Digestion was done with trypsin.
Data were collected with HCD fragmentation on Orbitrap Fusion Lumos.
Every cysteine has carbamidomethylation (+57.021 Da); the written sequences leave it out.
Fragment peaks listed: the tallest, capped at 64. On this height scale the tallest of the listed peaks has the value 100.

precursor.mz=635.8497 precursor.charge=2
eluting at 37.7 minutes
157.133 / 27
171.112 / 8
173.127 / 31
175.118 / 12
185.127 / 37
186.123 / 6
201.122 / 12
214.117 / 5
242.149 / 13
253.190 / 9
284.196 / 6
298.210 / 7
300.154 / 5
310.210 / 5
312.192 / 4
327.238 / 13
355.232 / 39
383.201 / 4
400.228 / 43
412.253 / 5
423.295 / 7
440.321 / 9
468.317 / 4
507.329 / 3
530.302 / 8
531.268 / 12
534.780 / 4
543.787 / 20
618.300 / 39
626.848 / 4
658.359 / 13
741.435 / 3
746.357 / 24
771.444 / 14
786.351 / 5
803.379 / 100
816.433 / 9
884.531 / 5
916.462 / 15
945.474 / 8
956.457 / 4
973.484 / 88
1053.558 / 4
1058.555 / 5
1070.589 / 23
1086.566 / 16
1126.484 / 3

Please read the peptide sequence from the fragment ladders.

The precursor appears at m/z 635.8497 with charge 2+; its neutral mass is 1269.685 Da.

y series | from C-terminus | start H2O + H+ (19.018):
y1 175.118: +156.100 = R
y3 400.228: +225.110 = a gap (could be P + Q, in either order)
y4 531.268: +131.040 = M
y5 618.300: +87.032 = S
y6 746.357: +128.057 = Q
y7 803.379: +57.022 = G
y8 916.462: +113.083 = L/I
y9 973.484: +57.022 = G
y10 1086.566: +113.082 = L/I
Mass difference, last y ion to MH+: 184.13 = a gap (could be A + L/I, in either order)

b ladder, starting at 1.007 for a proton, read from the N-terminus:
b2 185.127: +184.120 = a gap (could be A + L/I, in either order)
b3 298.210: +113.083 = L/I
b4 355.232: +57.022 = G
b5 468.317: +113.085 = L/I

What the steps support is [gap 184.120]LGLGQSM[gap 225.110]R; they leave the rest open. Read L as L or I.

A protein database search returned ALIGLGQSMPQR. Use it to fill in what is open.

184.120 = AL (calculated 184.121)
225.110 = PQ (calculated 225.111)
Peptide mass: 1269.686 Da (calculated).

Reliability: secure, 99%
Assigned peaks:
y7 803.379
y9 973.484
y3 400.228
y5 618.300
b4 355.232
b2 185.127
a2 157.133
y6 746.357
y10++ 543.787
y10 1086.566
y8 916.462
a4 327.238
y1 175.118
y4 531.268
a5 440.321
IG internal 171.112
b3 298.210
LIG internal 284.196
y7-NH3 786.351
y3-NH3 383.201
y10-H2O++ 534.780
y9-NH3 956.457
b5 468.317
p-H2O++ 626.848
b6-H2O 507.329
Likely also present: TVGELIQNQIR [z=2] - b2 201.122, y4 530.302, y5 658.359, y6 771.444, y7 884.531, y9 1070.589